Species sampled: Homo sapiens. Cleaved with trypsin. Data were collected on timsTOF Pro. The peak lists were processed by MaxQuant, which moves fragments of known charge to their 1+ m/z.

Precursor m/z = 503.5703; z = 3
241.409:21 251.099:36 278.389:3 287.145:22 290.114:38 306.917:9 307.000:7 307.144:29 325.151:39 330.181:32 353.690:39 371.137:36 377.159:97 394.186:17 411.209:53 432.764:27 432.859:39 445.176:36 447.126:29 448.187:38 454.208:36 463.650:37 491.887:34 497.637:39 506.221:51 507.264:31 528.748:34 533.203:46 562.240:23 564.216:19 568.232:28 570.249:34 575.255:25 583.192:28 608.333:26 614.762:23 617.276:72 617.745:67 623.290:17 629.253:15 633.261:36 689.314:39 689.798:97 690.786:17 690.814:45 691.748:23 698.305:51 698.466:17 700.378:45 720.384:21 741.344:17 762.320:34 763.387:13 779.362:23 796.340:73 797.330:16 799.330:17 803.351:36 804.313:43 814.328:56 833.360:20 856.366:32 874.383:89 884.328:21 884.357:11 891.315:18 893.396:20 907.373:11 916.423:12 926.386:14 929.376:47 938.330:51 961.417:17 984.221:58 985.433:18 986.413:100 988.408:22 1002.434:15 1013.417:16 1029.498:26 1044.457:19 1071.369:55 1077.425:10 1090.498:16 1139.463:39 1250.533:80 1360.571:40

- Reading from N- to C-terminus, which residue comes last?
  Residue: lysine (K).

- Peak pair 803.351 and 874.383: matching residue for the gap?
  The step is 71.032; alanine (A) has residue mass 71.037 and matches it.

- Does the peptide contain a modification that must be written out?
  Yes, the peptide bears carbamidomethylation on C11.

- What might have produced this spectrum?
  {"LQQHQAGEYFC[+57.0215]K": "99%"}

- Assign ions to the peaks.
  y2 at 307.144, y3 at 454.208, y4 at 617.276, y6 at 803.351, y7 at 874.383, y8 at 1002.434, y9^2 at 570.249, y11^2 at 698.305, b4 at 507.264, b6^2 at 353.690, b7 at 763.387, y2-NH3 at 290.114, y7-H2O at 856.366, y10-NH3 at 1250.533, y11-H2O^2 at 689.314, y11-NH3^2 at 689.798, internal QQH at 394.186

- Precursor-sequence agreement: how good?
  The m/z should be 503.5699 in theory, so the error is +0.8 ppm.

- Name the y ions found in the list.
  y2, y3, y4, y6, y7, y8, y9 and y11.

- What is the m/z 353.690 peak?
  It is b6^2 at m/z 353.690: the first 6 residues (LQQHQA), charge 2+.